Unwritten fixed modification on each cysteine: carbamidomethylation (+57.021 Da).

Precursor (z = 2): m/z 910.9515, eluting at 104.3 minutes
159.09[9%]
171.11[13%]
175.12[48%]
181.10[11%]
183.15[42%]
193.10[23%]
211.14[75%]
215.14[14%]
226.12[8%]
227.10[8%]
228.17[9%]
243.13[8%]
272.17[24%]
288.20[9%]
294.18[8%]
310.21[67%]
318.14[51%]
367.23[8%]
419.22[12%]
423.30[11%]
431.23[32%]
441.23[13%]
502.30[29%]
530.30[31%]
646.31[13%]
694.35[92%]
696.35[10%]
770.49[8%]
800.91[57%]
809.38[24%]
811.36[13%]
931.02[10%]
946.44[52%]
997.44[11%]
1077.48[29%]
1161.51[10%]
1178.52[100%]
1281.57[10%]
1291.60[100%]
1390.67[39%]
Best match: GYPLVITMHDGFSVER (prob. 0.99)
Chemical formula: C82H125N21O24S
Monoisotopic mass: 1819.8927 Da
Matched intensity: 82%
Backbone bonds with an ion: 10 of 15
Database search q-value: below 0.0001
From protein: Cysteine synthase B (cysK, Q5LR83)
Residues: 94-109
Taxon: Ruegeria pomeroyi
Stretches of unproven order: G1-Y2, G11-E15
Fragment assignments: y1 at 175.12, PL-CO internal at 183.15, a2 at 193.10, PL internal at 211.14, IT internal at 215.14, PLV internal at 310.21, b3 at 318.14, PLVI internal at 423.30, b4 at 431.23, a5 at 502.30, b5 at 530.30, y11(2+) at 646.31, y6 at 694.35, y14(2+) at 800.91, y7 at 809.38, y8 at 946.44, y9 at 1077.48, y10-NH3 at 1161.51, y10 at 1178.52, y11 at 1291.60, y12 at 1390.67

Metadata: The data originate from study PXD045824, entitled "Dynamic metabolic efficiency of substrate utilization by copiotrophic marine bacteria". Species in the dataset: Alteromonas macleodii and Ruegeria pomeroyi DSS-3. Experimental condition: strain: DSS-3; material: cells; medium: acetate. Cleavage enzyme: trypsin. Instrument of acquisition: Orbitrap Fusion.